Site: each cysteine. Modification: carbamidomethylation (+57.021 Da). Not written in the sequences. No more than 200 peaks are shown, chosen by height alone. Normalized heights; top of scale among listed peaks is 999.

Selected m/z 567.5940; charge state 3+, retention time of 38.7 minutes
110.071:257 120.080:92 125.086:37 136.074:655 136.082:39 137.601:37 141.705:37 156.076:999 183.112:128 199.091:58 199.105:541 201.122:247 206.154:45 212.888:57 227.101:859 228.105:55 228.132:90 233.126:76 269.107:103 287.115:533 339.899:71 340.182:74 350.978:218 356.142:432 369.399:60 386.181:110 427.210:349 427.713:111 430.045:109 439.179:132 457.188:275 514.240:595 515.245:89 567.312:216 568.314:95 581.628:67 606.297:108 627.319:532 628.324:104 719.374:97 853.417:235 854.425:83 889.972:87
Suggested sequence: EVYPEETPELGAVMH
Match probability: 90%
Runners-up: none close
Modified residues: none | Formula: C75H113N17O26S | Theoretical neutral mass: 1699.7763 Da | Matched intensity: 83% | Cleavages seen: 6 of 14 | Protein's organism: Homo sapiens | Observed mass: 1699.760 Da | Order not fixed by the main ion series: E1-T7, P8-E9, G11-A12
Fragment annotation: 110.071 imm. H | 136.074 imm. Y | 156.076 y1 | 199.105 TP internal | 201.122 a2 | 227.101 PE internal | 228.105 PE internal iso1 | 228.132 GAV internal | 269.107 y2-H2O | 287.115 y2 | 340.182 PEL internal | 356.142 PEE internal | 386.181 y3 | 427.210 y8^2 | 427.713 y8^2 iso1 | 457.188 PEET internal | 514.240 y5 | 515.245 y5 iso1 | 567.312 PELGAV internal | 568.314 PELGAV internal iso1 | 627.319 y6 | 628.324 y6 iso1 | 853.417 y8 | 854.425 y8 iso1

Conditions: Organism of origin: Homo sapiens. Ions fragmented via HCD.